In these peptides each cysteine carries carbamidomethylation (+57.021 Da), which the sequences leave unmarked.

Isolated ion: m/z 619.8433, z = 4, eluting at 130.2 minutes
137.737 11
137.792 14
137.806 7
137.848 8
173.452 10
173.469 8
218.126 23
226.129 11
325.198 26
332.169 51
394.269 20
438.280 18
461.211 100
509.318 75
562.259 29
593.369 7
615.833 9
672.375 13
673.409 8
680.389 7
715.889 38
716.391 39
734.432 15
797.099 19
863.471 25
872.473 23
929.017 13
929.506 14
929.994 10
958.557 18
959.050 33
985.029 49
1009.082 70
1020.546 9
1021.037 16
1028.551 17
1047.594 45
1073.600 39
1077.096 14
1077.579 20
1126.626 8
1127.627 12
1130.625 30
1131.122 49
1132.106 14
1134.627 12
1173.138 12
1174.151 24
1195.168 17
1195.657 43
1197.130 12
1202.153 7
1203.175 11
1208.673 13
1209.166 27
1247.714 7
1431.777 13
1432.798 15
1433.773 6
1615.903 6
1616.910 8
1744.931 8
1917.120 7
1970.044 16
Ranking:
- AHVLAQPEAISIIAQSLRTENSK, 99%
Calculated monoisotopic mass: 2475.3445 Da; Intensity explained: 69%; Bonds covered: 15 of 22; Taxon: Mus musculus; Order not fixed by the main ion series: Q6-P7, A9-I10, I13-R18
Peak assignments:
218.126  z2
226.129  c2
325.198  c3
332.169  z3
438.280  c4
461.211  z4
509.318  c5
562.259  z5
615.833  z11++
672.375  z12++
715.889  z13++
716.391  z13++ isotope
734.432  c7
797.099  z22+++
863.471  c8
872.473  z16++
958.557  c18++
985.029  z18++
1009.082  c19++
1020.546  z19++
1047.594  c10
1073.600  c20++
1077.096  z20++
1126.626  z21++
1130.625  c21++
1131.122  c21++ isotope
1134.627  c11
1174.151  c22++
1247.714  c12
1431.777  z13+H
1615.903  z15+H
1616.910  z15+H isotope
1970.044  z18+H

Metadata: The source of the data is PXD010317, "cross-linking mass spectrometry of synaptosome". The material is from Mus musculus. Synaptosomes/microsomes isolated by sucrose-gradient centrifugation, cross-linked with 1 mM DSSO, reduced, alkylated, Lys-C/trypsin digested, SCX fractionated; C18 reversed-phase LC on Orbitrap with CID-MS2-MS3-ETD-MS2 acquisition. The proteins had been digested by trypsin. Which instrument and fragmentation? LTQ Orbitrap Elite and ETD.